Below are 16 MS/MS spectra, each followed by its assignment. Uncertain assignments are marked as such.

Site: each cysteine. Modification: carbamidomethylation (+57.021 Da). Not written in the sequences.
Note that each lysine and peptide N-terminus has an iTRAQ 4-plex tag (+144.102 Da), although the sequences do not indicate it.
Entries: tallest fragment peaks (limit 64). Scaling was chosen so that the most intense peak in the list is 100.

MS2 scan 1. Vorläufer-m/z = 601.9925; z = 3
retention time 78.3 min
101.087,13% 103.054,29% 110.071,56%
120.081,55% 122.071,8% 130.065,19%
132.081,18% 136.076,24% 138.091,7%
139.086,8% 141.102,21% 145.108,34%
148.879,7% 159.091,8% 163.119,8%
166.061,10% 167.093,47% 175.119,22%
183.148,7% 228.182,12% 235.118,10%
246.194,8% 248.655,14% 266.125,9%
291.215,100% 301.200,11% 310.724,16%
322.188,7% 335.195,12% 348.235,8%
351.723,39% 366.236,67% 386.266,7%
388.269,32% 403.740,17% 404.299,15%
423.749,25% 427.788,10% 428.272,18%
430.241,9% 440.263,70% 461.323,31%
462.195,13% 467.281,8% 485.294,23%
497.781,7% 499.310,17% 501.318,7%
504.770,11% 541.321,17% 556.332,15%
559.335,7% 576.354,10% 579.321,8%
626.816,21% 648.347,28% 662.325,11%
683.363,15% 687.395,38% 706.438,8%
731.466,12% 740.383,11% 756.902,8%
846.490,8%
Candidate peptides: unknown

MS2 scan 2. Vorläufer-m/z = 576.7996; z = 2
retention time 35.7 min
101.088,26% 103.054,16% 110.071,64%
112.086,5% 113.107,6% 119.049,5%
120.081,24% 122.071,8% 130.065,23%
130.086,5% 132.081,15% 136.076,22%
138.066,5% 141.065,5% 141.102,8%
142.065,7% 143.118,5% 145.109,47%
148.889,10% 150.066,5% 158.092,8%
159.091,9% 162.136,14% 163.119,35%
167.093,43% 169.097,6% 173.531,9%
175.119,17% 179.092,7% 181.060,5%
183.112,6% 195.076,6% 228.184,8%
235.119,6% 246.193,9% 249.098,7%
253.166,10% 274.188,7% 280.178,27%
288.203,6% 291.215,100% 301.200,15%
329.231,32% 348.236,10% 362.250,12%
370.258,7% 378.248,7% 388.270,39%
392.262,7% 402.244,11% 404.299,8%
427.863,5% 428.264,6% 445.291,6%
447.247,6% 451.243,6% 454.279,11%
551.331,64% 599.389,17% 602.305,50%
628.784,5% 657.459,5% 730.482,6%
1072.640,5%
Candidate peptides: unidentified

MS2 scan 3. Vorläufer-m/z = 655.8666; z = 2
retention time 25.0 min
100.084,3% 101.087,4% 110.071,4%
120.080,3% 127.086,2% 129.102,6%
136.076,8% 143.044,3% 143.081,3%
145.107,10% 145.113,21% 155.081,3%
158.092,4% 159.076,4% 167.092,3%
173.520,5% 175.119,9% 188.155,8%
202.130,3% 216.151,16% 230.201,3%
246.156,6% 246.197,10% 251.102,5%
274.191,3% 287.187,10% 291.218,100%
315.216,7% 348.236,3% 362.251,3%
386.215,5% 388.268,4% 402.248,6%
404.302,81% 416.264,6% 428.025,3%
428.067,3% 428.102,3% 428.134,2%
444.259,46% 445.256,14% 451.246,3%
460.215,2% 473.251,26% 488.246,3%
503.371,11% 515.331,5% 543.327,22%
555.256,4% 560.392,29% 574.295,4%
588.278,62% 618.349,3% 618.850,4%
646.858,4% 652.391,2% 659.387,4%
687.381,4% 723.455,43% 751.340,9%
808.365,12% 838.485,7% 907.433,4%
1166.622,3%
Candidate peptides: none found

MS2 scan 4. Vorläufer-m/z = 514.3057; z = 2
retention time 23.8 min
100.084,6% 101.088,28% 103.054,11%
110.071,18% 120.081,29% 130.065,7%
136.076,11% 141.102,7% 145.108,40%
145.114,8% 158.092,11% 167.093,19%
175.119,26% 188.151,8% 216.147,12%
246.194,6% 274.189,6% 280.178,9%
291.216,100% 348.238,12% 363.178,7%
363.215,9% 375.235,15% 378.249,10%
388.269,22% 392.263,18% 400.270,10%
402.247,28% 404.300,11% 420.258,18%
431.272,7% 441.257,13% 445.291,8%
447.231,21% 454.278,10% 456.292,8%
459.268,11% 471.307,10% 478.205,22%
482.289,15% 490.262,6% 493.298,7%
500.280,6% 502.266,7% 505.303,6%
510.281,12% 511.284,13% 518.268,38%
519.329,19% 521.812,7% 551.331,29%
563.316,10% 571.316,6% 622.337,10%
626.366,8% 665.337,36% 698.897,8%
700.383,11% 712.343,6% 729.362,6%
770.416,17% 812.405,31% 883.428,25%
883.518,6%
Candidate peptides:
1) LGSSFTK (weak)
Interpreted peaks:
100.084,6%(?) 101.088,28%(?) 103.054,11%(?)
110.071,18%(?) 120.081,29%(imm(F)) 130.065,7%(?)
136.076,11%(?) 141.102,7%(?) 145.108,40%(whole tag)
145.114,8%(?) 158.092,11%(?) 167.093,19%(?)
175.119,26%(?) 188.151,8%(?) 216.147,12%(?)
246.194,6%(?) 274.189,6%(y1-NH3+) 280.178,9%(?)
291.216,100%(y1+) 348.238,12%(?) 363.178,7%(?)
363.215,9%(?) 375.235,15%(y2-NH3+) 378.249,10%(?)
388.269,22%(?) 392.263,18%(y2+) 400.270,10%(?)
402.247,28%(b3+) 404.300,11%(?) 420.258,18%(?)
431.272,7%(?) 441.257,13%(?) 445.291,8%(?)
447.231,21%(?) 454.278,10%(?) 456.292,8%(?)
459.268,11%(?) 471.307,10%(?) 478.205,22%(?)
482.289,15%(?) 490.262,6%(?) 493.298,7%(?)
500.280,6%(?) 502.266,7%(?) 505.303,6%(parent-H2O++)
510.281,12%(?) 511.284,13%(?) 518.268,38%(?)
519.329,19%(?) 521.812,7%(?) 551.331,29%(?)
563.316,10%(?) 571.316,6%(?) 622.337,10%(?)
626.366,8%(y4+) 665.337,36%(?) 698.897,8%(?)
700.383,11%(?) 712.343,6%(?) 729.362,6%(?)
770.416,17%(y6+) 812.405,31%(?) 883.428,25%(?)
883.518,6%(?)

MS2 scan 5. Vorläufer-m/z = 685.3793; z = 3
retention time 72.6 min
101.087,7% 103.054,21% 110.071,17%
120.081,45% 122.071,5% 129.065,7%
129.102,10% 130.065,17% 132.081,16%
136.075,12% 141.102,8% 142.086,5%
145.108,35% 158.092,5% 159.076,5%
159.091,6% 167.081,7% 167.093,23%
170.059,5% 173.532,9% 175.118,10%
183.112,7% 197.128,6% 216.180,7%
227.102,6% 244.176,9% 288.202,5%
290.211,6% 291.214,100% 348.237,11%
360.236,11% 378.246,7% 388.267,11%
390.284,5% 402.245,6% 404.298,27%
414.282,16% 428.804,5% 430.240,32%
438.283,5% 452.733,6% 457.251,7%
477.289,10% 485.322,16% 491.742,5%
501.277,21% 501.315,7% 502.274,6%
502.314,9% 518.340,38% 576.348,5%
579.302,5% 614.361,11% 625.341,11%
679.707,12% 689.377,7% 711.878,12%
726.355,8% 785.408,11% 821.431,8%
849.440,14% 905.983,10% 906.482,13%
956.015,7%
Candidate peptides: no confident match

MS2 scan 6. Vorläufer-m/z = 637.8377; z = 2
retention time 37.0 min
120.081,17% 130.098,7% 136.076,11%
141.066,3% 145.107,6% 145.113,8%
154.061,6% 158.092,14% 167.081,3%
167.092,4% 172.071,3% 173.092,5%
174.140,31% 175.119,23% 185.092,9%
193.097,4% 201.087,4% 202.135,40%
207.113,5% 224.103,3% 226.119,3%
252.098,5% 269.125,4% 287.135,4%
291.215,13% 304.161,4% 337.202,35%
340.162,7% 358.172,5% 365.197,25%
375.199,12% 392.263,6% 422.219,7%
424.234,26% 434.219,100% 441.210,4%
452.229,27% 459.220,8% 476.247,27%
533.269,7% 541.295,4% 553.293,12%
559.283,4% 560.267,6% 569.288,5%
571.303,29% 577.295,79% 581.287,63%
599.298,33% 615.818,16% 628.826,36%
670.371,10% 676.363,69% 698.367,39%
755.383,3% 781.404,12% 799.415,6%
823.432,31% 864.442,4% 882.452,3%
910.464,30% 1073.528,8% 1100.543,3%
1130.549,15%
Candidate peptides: no confident match

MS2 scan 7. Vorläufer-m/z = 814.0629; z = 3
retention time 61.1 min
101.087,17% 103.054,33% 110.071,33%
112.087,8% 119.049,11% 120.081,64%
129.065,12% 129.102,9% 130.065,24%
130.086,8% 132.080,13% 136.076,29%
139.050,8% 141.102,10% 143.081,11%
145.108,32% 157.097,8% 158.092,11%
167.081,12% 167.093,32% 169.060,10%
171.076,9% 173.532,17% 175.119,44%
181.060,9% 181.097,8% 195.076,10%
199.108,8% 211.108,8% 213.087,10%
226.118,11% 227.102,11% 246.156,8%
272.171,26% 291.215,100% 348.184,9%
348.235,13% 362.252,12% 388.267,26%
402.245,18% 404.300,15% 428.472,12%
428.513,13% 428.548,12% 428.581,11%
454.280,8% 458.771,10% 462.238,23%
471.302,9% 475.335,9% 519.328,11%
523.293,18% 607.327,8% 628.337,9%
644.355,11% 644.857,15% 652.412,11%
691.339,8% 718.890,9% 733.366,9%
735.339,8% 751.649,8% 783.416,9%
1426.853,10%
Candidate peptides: no reliable match

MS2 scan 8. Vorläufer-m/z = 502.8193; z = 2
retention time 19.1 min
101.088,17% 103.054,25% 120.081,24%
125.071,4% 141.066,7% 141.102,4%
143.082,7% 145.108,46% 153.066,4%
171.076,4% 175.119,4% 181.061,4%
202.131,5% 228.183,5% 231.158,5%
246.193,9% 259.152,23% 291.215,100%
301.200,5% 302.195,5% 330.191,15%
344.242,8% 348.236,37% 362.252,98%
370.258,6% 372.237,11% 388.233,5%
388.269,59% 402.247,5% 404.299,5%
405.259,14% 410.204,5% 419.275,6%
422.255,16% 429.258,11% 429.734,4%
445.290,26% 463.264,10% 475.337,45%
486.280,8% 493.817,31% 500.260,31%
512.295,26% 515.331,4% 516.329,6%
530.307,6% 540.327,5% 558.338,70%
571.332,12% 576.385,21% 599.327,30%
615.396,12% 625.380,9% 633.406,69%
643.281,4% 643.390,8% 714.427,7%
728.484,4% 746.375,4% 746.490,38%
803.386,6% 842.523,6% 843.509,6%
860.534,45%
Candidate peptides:
1) NLGTIAK (strong)
Mods: only the fixed ones
Chemical formula: C39[13C]6H81N11[15N]2O12
Mass error: -2.9 ppm
Bond coverage: 6 of 6
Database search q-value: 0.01
Interpreted peaks:
101.088,17%(?) 103.054,25%(?) 120.081,24%(?)
125.071,4%(?) 141.066,7%(?) 141.102,4%(?)
143.082,7%(?) 145.108,46%(whole tag) 153.066,4%(?)
171.076,4%(?) 175.119,4%(?) 181.061,4%(?)
202.131,5%(?) 228.183,5%(?) 231.158,5%(a1+)
246.193,9%(?) 259.152,23%(b1+) 291.215,100%(y1+)
301.200,5%(?) 302.195,5%(?) 330.191,15%(?)
344.242,8%(a2+) 348.236,37%(?) 362.252,98%(y2+)
370.258,6%(?) 372.237,11%(b2+) 388.233,5%(?)
388.269,59%(?) 402.247,5%(?) 404.299,5%(?)
405.259,14%(?) 410.204,5%(?) 419.275,6%(?)
422.255,16%(?) 429.258,11%(b3+) 429.734,4%(?)
445.290,26%(?) 463.264,10%(?) 475.337,45%(y3+)
486.280,8%(?) 493.817,31%(parent-H2O++) 500.260,31%(?)
512.295,26%(b4-H2O+) 515.331,4%(?) 516.329,6%(?)
530.307,6%(b4+) 540.327,5%(?) 558.338,70%(?)
571.332,12%(?) 576.385,21%(y4+) 599.327,30%(?)
615.396,12%(y5-H2O+) 625.380,9%(b5-H2O+) 633.406,69%(y5+)
643.281,4%(?) 643.390,8%(b5+) 714.427,7%(b6+)
728.484,4%(y6-H2O+) 746.375,4%(?) 746.490,38%(y6+)
803.386,6%(?) 842.523,6%(?) 843.509,6%(?)
860.534,45%(?)

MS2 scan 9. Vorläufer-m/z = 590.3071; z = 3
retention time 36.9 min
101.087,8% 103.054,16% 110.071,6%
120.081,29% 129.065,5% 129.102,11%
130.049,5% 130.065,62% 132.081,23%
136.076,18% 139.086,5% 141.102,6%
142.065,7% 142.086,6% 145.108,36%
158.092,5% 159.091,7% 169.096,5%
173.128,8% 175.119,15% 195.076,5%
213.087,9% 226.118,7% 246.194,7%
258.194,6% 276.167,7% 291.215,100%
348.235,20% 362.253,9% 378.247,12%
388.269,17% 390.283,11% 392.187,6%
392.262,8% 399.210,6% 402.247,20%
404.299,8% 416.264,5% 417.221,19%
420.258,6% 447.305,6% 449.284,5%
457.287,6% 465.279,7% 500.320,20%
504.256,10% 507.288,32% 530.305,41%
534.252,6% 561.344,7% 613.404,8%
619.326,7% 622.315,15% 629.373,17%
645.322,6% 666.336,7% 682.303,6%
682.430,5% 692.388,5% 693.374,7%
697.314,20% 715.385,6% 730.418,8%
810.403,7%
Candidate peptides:
1) ILELSGSSSEDSEK (strong)
Mods: only the fixed ones
Chemical formula: C68[13C]6H125N17[15N]2O30
Mass error: +0.7 ppm
Bond coverage: 7 of 13
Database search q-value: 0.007
Interpreted peaks:
101.087,8%(?) 103.054,16%(?) 110.071,6%(?)
120.081,29%(?) 129.065,5%(?) 129.102,11%(?)
130.049,5%(?) 130.065,62%(?) 132.081,23%(?)
136.076,18%(?) 139.086,5%(?) 141.102,6%(?)
142.065,7%(?) 142.086,6%(?) 145.108,36%(whole tag)
158.092,5%(?) 159.091,7%(?) 169.096,5%(?)
173.128,8%(?) 175.119,15%(?) 195.076,5%(?)
213.087,9%(?) 226.118,7%(?) 246.194,7%(?)
258.194,6%(b1+) 276.167,7%(?) 291.215,100%(y1+)
348.235,20%(?) 362.253,9%(?) 378.247,12%(?)
388.269,17%(?) 390.283,11%(?) 392.187,6%(?)
392.262,8%(?) 399.210,6%(?) 402.247,20%(y2-H2O+)
404.299,8%(?) 416.264,5%(?) 417.221,19%(?)
420.258,6%(y2+) 447.305,6%(?) 449.284,5%(?)
457.287,6%(?) 465.279,7%(?) 500.320,20%(b3+)
504.256,10%(?) 507.288,32%(y3+) 530.305,41%(?)
534.252,6%(?) 561.344,7%(?) 613.404,8%(b4+)
619.326,7%(?) 622.315,15%(y4+) 629.373,17%(?)
645.322,6%(?) 666.336,7%(?) 682.303,6%(?)
682.430,5%(b5-H2O+) 692.388,5%(?) 693.374,7%(?)
697.314,20%(?) 715.385,6%(?) 730.418,8%(?)
810.403,7%(?)

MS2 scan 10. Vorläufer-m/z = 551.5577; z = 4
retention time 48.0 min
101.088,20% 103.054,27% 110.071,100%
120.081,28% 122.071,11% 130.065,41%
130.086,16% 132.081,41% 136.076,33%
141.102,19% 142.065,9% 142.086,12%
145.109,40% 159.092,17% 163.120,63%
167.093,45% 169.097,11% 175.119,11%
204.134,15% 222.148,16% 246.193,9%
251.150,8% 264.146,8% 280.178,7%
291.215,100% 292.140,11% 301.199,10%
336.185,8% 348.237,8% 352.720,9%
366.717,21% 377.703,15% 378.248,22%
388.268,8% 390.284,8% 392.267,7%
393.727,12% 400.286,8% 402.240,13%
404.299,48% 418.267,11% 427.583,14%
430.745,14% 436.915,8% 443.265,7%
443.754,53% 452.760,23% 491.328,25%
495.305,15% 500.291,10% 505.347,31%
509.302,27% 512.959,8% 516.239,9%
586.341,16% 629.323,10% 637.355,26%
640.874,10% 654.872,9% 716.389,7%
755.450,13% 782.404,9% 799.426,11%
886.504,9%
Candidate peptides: none found

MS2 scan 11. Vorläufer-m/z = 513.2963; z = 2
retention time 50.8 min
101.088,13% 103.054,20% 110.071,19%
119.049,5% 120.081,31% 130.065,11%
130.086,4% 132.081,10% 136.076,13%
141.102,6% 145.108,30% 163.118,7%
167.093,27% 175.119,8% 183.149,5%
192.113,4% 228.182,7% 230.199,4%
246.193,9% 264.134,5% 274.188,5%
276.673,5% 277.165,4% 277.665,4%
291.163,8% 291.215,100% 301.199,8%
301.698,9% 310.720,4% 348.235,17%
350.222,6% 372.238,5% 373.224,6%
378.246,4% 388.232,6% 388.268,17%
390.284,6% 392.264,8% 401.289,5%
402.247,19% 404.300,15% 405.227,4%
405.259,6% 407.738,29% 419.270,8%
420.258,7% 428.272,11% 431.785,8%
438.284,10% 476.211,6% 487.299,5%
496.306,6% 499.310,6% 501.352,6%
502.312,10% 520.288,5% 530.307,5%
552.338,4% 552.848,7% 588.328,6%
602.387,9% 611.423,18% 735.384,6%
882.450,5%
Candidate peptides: none found

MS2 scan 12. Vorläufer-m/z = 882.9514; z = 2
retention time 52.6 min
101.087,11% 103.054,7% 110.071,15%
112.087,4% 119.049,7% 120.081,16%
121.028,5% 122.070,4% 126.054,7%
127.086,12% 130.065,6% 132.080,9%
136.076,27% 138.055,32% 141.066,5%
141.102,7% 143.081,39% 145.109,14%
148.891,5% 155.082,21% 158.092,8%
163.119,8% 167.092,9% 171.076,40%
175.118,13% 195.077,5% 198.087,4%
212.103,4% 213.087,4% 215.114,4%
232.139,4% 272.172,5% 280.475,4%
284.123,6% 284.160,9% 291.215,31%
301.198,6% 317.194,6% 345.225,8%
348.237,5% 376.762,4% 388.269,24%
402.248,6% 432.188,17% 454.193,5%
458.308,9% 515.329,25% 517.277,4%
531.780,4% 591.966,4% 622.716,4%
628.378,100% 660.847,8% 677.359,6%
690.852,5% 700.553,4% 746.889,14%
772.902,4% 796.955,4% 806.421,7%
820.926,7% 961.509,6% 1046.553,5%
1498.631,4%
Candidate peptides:
1) VTGDDSMRMSHLK (very weak)
Interpreted peaks:
101.087,11%(?) 103.054,7%(?) 110.071,15%(imm(H))
112.087,4%(imm(R-NH3)) 119.049,7%(?) 120.081,16%(?)
121.028,5%(?) 122.070,4%(?) 126.054,7%(?)
127.086,12%(?) 130.065,6%(?) 132.080,9%(?)
136.076,27%(?) 138.055,32%(?) 141.066,5%(?)
141.102,7%(?) 143.081,39%(?) 145.109,14%(whole tag)
148.891,5%(?) 155.082,21%(?) 158.092,8%(?)
163.119,8%(?) 167.092,9%(?) 171.076,40%(?)
175.118,13%(?) 195.077,5%(?) 198.087,4%(?)
212.103,4%(?) 213.087,4%(?) 215.114,4%(?)
232.139,4%(?) 272.172,5%(?) 280.475,4%(?)
284.123,6%(?) 284.160,9%(?) 291.215,31%(y1+)
301.198,6%(?) 317.194,6%(?) 345.225,8%(b2+)
348.237,5%(?) 376.762,4%(?) 388.269,24%(?)
402.248,6%(b3+) 432.188,17%(?) 454.193,5%(?)
458.308,9%(?) 515.329,25%(?) 517.277,4%(b4+)
531.780,4%(?) 591.966,4%(?) 622.716,4%(?)
628.378,100%(y4+) 660.847,8%(?) 677.359,6%(?)
690.852,5%(?) 700.553,4%(?) 746.889,14%(?)
772.902,4%(?) 796.955,4%(?) 806.421,7%(?)
820.926,7%(?) 961.509,6%(?) 1046.553,5%(y7+)
1498.631,4%(?)

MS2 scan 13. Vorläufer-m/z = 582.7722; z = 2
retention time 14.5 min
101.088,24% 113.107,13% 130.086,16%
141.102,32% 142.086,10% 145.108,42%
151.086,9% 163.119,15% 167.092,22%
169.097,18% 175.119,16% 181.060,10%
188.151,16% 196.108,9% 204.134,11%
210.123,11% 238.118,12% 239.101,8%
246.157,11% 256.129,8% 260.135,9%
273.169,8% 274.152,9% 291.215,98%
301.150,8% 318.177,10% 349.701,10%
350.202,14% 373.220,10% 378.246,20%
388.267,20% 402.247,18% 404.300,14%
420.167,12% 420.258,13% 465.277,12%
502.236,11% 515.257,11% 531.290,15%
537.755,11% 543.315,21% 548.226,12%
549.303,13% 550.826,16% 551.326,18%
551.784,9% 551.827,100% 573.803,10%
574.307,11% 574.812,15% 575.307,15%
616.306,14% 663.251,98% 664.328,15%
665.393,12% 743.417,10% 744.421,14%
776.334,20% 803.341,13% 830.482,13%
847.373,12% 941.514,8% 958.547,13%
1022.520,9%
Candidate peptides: not identified

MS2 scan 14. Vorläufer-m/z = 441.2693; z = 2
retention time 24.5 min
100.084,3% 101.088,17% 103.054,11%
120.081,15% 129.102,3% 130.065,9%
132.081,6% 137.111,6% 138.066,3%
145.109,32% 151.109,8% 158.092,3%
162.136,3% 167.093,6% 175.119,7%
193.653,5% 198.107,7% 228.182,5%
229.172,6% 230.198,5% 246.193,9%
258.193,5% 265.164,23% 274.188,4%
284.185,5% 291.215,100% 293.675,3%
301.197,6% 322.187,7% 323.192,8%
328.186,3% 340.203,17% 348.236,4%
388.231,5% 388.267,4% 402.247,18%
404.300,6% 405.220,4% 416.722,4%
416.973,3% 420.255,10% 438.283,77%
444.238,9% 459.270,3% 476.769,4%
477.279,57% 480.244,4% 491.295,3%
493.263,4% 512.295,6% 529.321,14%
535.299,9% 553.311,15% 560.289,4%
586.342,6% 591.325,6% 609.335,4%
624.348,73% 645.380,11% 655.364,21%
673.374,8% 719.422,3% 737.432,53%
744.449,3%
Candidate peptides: no reliable match

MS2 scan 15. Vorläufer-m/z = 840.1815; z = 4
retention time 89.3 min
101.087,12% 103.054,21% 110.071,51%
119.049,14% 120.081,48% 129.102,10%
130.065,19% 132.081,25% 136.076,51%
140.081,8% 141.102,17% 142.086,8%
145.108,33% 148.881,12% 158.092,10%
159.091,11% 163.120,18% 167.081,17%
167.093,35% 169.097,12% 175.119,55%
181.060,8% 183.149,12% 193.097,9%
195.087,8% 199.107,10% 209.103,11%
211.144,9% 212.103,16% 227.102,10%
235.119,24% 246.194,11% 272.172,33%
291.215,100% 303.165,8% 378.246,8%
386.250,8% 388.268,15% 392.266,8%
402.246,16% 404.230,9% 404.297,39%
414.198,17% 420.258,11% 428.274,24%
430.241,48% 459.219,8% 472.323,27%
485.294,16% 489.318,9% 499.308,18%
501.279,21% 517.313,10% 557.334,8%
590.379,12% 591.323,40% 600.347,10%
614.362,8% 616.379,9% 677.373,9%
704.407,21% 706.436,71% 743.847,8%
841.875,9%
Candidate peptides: no confident match

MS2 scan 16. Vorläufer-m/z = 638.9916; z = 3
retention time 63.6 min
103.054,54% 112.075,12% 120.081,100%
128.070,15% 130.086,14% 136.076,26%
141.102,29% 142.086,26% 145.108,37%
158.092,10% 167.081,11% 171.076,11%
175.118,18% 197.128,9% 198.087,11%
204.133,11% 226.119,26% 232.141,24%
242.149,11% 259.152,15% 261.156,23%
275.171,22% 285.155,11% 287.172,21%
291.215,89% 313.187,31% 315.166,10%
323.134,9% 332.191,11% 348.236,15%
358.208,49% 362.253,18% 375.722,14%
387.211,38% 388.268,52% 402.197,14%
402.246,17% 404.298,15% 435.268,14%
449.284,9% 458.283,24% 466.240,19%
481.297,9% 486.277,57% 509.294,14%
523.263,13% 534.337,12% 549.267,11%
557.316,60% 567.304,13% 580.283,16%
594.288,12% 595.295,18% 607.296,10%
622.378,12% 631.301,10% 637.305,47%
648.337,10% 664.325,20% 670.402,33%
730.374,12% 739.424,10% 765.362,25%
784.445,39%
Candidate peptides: no peptide assigned

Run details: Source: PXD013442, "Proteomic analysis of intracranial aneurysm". Species: Homo sapiens. Sample conditions: material: brain vessel tissue; groups in itraq mix: control and three intracranial aneurysm subgroups (pooled). The peptides result from digestion with trypsin. The peptide ions were fragmented by HCD; the mass spectrometer was LTQ Orbitrap.